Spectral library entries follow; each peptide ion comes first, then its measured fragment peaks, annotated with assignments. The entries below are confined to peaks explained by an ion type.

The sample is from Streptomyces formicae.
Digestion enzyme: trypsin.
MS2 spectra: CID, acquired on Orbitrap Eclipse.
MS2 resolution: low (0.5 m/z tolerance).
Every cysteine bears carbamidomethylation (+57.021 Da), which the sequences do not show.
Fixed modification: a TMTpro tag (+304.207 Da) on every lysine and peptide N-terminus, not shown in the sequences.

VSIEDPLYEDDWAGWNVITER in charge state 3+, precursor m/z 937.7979
404.31/0.126 "b1"
405.18/0.373 "y3"
518.26/0.271 "y4"
617.36/0.121 "y5"
731.42/0.533 "y6"
732.40/0.253 "y6 iso1"
848.48/0.250 "b5"
849.55/0.123 "b5 iso1"
883.90/0.248 "b12^2+"
917.47/0.161 "y7"
919.92/0.350 "b13^2+"
948.44/0.100 "b14^2+"
974.55/0.657 "y8"
975.50/0.401 "y8 iso1"
1040.97/0.115 "b15^2+"
1045.54/0.302 "y9"
1046.52/0.216 "y9 iso1"
1058.59/0.237 "b7"
1059.62/0.125 "b7 iso1"
1148.03/1.000 "b17^2+"
1204.07/0.231 "b18^2+"
1221.69/0.188 "b8"
1222.64/0.154 "b8 iso1"
1350.71/0.092 "b9"
1580.89/0.115 "b11"
1581.80/0.135 "b11 iso1"
Match probability: 99%

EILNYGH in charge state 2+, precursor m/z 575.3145
213.07/0.143 "y2"
376.17/0.182 "y3"
434.17/0.082 "b1"
490.27/0.098 "y4"
547.31/0.224 "b2"
566.37/0.357 "parent-H2O^2+"
603.30/0.049 "y5"
660.45/0.164 "b3"
716.36/0.045 "y6"
774.47/0.482 "b4"
775.28/0.041 "b4 iso1"
909.58/0.051 "a5"
937.55/0.476 "b5"
994.66/1.000 "b6"
995.62/0.135 "b6 iso1"
Match probability: 99%